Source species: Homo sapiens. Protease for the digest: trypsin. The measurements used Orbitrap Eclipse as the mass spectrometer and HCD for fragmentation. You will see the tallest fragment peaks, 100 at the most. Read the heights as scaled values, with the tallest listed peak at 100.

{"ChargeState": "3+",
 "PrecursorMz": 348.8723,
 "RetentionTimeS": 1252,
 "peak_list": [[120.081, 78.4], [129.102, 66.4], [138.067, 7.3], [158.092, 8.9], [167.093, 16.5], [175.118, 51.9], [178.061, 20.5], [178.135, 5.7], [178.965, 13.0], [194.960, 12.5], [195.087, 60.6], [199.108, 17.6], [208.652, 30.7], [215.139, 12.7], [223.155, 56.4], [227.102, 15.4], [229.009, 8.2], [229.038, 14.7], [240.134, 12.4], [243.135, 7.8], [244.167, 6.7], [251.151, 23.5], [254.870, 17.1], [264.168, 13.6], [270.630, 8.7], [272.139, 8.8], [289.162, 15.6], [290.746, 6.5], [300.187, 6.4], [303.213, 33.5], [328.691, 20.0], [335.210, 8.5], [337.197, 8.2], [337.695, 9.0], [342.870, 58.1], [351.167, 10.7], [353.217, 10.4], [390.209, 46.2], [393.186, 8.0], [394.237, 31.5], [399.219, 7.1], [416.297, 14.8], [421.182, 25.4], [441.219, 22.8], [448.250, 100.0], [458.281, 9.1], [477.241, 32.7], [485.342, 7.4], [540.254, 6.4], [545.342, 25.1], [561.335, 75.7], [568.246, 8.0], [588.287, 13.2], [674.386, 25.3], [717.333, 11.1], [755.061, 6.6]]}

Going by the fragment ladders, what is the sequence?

The precursor ion at m/z 348.8723 carries charge 3+, so its neutral mass is 1043.595 Da.

y-ion ladder, read starting at the C-terminus, from H2O plus a proton (19.018):
y1 175.118: +156.100 = R
y2 303.213: +128.095 = K
y3 416.297: +113.084 = L/I
y4 545.342: +129.045 = E
y5 674.386: +129.044 = E
From the final y ion to the full peptide (MH+): 370.22 = an open gap

Partial sequence: [gap 370.22]EELKR. L = Leu or Ile.

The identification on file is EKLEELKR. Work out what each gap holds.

- EKL: calculated 370.222, observed 370.22
The peptide's calculated mass is 1043.598 Da.

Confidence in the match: very strong
Annotated peaks: y1-NH3 = 158.092 | y1 = 175.118 | y3^2 = 208.652 | b2-H2O = 240.134 | y4-H2O^2 = 264.168 | y2 = 303.213 | y5-H2O^2 = 328.691 | y5^2 = 337.695 | precursor-H2O^3 = 342.870 | b3-H2O = 353.217 | y6^2 = 394.237 | y3 = 416.297 | y7^2 = 458.281 | y4 = 545.342 | y5 = 674.386
Looks chimeric with: GHPEFSTNR (3+, m/z 348.83): b2 = 195.087 | y2 = 289.162 | y3 = 390.209 | b4 = 421.182 | y4 = 477.241 | b5 = 568.246